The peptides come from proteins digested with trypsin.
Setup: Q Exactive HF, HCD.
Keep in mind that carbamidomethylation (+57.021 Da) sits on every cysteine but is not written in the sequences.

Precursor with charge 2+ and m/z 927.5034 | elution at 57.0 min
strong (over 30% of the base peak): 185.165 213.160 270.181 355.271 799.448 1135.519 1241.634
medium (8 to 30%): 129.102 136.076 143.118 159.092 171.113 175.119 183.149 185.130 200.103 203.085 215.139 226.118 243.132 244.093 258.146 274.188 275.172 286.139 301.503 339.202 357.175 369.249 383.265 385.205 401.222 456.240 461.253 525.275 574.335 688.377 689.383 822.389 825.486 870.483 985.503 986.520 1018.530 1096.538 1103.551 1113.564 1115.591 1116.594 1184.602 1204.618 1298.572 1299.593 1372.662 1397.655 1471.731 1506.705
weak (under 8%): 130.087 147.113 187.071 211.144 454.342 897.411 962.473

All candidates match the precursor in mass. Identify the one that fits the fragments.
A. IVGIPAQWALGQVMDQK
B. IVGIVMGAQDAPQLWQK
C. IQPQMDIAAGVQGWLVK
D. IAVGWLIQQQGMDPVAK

Answer: B

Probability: 0.99
Peak assignments:
y1+ 147.113
y2+ 275.172
y3+ 461.253
y4+ 574.335
y6+ 799.448
y7+ 870.483
y8+ 985.503
y9+ 1113.564
y10+ 1184.602
y11+ 1241.634
y12+ 1372.662
y13+ 1471.731
b2+ 213.160
b3+ 270.181
b4+ 383.265
y1-H2O+ 129.102
y1-NH3+ 130.087
y2-NH3+ 258.146
y9-NH3+ 1096.538
a2+ 185.165
a4+ 355.271
internal-GI-CO 143.118
internal-GI 171.113
internal-DA 187.071
internal-AQ 200.103
internal-PQ 226.118
internal-QD 244.093
internal-PQL 339.202
internal-VGIV 369.249
internal-GIVM 401.222
imm. W 159.092